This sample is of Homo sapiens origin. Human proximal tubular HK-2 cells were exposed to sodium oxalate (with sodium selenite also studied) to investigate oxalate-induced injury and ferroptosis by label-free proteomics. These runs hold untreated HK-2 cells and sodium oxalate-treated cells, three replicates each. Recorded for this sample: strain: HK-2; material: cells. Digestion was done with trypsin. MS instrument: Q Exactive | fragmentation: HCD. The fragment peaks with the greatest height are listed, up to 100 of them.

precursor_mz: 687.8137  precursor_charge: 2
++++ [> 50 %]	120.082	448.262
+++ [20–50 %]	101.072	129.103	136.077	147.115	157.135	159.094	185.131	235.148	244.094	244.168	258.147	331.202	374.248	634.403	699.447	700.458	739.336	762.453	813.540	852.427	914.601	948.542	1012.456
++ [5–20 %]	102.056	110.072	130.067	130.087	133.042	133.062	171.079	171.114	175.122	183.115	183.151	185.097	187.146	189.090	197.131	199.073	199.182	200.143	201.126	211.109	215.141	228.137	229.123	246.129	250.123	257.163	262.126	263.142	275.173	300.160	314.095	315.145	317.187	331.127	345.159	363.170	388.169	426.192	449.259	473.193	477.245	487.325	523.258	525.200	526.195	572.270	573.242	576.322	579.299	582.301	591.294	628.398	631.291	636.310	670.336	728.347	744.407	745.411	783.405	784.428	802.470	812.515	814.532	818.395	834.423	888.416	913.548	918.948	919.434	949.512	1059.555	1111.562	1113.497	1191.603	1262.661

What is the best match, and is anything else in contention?
GGFTC[+57.0215]LC[+57.0215]MPGFK
Est. probability: 0.99

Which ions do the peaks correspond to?
120.082 = F immonium, 448.262 = y4, 147.115 = y1, 129.103 = y1-H2O, 1012.456 = y8, 739.336 = y6, 852.427 = y7, 1113.497 = y9, 130.087 = y1-NH3, 579.299 = y5, 345.159 = b4-H2O, 363.170 = b4, 262.126 = b3

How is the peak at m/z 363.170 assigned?
Peak m/z 363.170 -> b4: the first 4 residues (GGFT), charge 1+.